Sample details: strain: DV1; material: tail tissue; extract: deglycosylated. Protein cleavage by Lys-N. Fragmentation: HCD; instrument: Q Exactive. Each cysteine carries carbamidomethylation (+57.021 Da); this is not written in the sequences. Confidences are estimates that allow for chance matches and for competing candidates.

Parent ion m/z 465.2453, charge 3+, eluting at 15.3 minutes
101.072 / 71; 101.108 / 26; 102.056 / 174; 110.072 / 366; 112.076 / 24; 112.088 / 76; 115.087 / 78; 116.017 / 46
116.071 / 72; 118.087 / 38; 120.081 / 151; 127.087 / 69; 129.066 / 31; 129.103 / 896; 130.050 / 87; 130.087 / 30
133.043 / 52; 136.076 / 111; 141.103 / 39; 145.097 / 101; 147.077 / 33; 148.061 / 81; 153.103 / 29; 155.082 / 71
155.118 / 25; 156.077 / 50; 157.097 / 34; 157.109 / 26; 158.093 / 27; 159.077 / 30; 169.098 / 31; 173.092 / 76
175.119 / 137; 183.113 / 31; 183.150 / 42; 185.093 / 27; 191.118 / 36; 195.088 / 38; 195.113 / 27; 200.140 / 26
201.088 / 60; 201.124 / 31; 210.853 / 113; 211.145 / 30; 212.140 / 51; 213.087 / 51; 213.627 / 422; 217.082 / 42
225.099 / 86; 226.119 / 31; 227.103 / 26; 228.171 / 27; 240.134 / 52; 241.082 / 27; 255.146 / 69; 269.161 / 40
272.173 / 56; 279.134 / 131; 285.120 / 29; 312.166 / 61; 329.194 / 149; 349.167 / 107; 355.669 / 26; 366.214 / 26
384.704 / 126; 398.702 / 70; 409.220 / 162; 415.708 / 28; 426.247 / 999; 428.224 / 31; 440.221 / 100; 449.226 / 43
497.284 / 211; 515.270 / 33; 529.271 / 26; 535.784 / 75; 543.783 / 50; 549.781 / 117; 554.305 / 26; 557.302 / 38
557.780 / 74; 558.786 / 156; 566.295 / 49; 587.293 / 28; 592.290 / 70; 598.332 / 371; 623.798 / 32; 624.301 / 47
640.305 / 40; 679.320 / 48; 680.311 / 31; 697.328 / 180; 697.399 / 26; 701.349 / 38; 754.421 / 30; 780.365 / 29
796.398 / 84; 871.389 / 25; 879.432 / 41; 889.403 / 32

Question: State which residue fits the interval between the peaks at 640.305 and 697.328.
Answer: It works out to 57.023, which fits glycine (G) (residue mass 57.021).

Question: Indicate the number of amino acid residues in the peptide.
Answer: Length: 14 residues.

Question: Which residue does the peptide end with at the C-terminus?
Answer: Arginine, i.e. R.

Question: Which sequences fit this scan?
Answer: KSHSEAGVTAPGPR
Probability correct: 99%

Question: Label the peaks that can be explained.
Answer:
mz,ion
101.07,internal-AG-28
101.11,a1
102.06,imm E
110.07,imm H
112.09,imm R-17
127.09,internal-PG-28
129.07,internal-AG
129.10,internal-GV-28
141.10,internal-AP-28
145.10,internal-TA-28
155.08,internal-PG
157.10,internal-GV
157.11,y1-18
158.09,y1-17
169.10,internal-AP
173.09,internal-TA
175.12,y1
183.11,internal-VT-18
201.09,internal-EA
201.12,internal-VT
213.63,y4^2+
217.08,internal-SE
225.10,internal-SH
226.12,internal-APG
255.15,y2-17
272.17,y2
312.17,y3-17
329.19,y3
349.17,b7^2+
398.70,b8^2+
409.22,y4-17
426.25,y4
449.23,b9^2+
497.28,y5
598.33,y6
640.31,b6
679.32,b7-18
697.33,b7
697.40,y7
754.42,y8
796.40,b8
879.43,b9-18

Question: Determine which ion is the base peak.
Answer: m/z 426.247, ion y4, the last 4 residues (PGPR), charge 1+.

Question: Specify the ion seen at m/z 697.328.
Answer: Assignment for m/z 697.328: b7, i.e. the first 7 residues (KSHSEAG), charge 1+.